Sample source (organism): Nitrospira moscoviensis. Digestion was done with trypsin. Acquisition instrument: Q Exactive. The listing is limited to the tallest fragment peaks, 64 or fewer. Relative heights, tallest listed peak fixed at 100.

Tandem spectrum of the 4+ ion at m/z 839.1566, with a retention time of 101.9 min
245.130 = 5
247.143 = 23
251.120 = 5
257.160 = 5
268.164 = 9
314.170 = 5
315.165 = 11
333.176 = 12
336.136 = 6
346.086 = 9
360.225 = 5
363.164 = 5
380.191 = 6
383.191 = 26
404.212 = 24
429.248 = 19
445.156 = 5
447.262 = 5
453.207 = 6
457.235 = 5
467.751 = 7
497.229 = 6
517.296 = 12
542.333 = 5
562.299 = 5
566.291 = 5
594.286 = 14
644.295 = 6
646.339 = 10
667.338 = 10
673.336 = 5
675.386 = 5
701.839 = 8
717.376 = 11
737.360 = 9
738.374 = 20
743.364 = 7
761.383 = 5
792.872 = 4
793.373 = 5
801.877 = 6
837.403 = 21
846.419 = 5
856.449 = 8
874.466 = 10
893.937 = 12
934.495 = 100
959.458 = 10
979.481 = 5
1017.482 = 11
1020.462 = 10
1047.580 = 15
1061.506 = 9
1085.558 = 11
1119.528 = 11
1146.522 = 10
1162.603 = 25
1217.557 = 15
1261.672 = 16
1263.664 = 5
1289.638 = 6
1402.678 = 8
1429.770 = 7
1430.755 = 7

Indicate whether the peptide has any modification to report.
None.

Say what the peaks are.
333.18 [y3] | 404.21 [y4] | 517.30 [y5] | 646.34 [y6] | 717.38 [y7] | 846.42 [y8] | 1017.48 [y10] | 1146.52 [y11] | 1217.56 [y12] | 673.34 [y13++] | 1402.68 [y14] | 701.84 [y14++] | 737.36 [y15++] | 801.88 [y16++] | 837.40 [y17++] | 893.94 [y18++] | 959.46 [y19++] | 1061.51 [y21++] | 562.30 [b5] | 675.39 [b6] | 1020.46 [b9] | 1119.53 [b10] | 1289.64 [b12] | 315.17 [y3-H2O] | 792.87 [y16-H2O++] | 793.37 [y16-NH3++] | 257.16 [internal-AGK] | 314.17 [internal-LAE] | 336.14 [internal-GFM] | 346.09 [internal-DDD] | 445.16 [internal-DDDV]

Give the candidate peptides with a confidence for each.
GKQTFIDDDVLGFMLAEAGKAEGNEAEIAEGK
Confidence in the match: 99%

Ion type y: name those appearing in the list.
y3, y4, y5, y6, y7, y8, y10, y11, y12, y13, y14, y15, y16, y17, y18, y19 and y21.

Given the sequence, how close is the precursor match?
Theoretical m/z = 839.1606, thus error = -4.8 ppm.

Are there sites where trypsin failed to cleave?
Missed after K2 and K20; count 2.

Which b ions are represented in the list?
b5, b6, b9, b10 and b12.